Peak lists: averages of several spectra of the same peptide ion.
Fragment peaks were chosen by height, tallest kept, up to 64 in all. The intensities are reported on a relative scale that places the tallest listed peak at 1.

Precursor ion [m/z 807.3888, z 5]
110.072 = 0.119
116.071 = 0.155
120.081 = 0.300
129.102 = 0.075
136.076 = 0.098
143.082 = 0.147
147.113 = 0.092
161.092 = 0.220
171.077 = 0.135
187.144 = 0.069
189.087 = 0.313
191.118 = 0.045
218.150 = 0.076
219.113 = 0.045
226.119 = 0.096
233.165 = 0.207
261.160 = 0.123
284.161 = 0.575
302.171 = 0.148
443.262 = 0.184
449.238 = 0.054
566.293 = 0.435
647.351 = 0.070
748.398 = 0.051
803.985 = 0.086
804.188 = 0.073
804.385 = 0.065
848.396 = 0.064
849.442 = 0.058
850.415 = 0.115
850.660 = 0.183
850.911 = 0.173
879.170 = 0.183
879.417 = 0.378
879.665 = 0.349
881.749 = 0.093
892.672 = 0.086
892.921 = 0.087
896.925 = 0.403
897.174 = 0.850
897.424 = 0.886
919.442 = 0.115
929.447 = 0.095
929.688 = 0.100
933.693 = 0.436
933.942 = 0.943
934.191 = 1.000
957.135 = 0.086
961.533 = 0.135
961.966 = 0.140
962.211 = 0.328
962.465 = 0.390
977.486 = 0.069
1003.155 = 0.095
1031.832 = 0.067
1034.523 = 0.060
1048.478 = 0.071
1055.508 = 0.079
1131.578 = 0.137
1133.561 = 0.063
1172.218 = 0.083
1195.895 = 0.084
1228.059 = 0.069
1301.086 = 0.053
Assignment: STLFADSFASHLLTYGGEYYRQEQHPGGATTGFPQAK [99%]
Mods: none | Monoisotopic mass: 4031.9078 Da | Share of listed intensity explained: 31% | Cleavages seen: 16 of 36 | Residues the ladder does not order: S1-T2, A5-F8, S10-H11, T14-H25, G27-A29, G32-F33, P34-Q35
Peak assignments:
110.072 = 0.119 [H immonium]
116.071 = 0.155 [?]
120.081 = 0.300 [F immonium]
129.102 = 0.075 [y_1-H2O]
136.076 = 0.098 [Y immonium]
143.082 = 0.147 [?]
147.113 = 0.092 [y_1]
161.092 = 0.220 [a_2]
171.077 = 0.135 [b_2-H2O]
187.144 = 0.069 [?]
189.087 = 0.313 [b_2]
191.118 = 0.045 [?]
218.150 = 0.076 [y_2]
219.113 = 0.045 [?]
226.119 = 0.096 [?]
233.165 = 0.207 [?]
261.160 = 0.123 [?]
284.161 = 0.575 [b_3-H2O]
302.171 = 0.148 [b_3]
443.262 = 0.184 [y_4]
449.238 = 0.054 [b_4]
566.293 = 0.435 [y_12++]
647.351 = 0.070 [y_6]
748.398 = 0.051 [y_7]
803.985 = 0.086 [prec-NH3^5]
804.188 = 0.073 [prec-NH3^5 M+1]
804.385 = 0.065 [prec-NH3^5 M+2]
848.396 = 0.064 [?]
849.442 = 0.058 [y_8]
850.415 = 0.115 [?]
850.660 = 0.183 [?]
850.911 = 0.173 [?]
879.170 = 0.183 [?]
879.417 = 0.378 [?]
879.665 = 0.349 [?]
881.749 = 0.093 [y_24+++]
892.672 = 0.086 [?]
892.921 = 0.087 [?]
896.925 = 0.403 [?]
897.174 = 0.850 [?]
897.424 = 0.886 [?]
919.442 = 0.115 [y_25+++]
929.447 = 0.095 [?]
929.688 = 0.100 [?]
933.693 = 0.436 [?]
933.942 = 0.943 [?]
934.191 = 1.000 [?]
957.135 = 0.086 [y_26+++]
961.533 = 0.135 [?]
961.966 = 0.140 [?]
962.211 = 0.328 [?]
962.465 = 0.390 [?]
977.486 = 0.069 [?]
1003.155 = 0.095 [?]
1031.832 = 0.067 [y_28+++]
1034.523 = 0.060 [y_11]
1048.478 = 0.071 [?]
1055.508 = 0.079 [y_29+++]
1131.578 = 0.137 [y_12]
1133.561 = 0.063 [?]
1172.218 = 0.083 [?]
1195.895 = 0.084 [?]
1228.059 = 0.069 [?]
1301.086 = 0.053 [?]

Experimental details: Sample organism: Escherichia coli. Peptide fragmentation: HCD.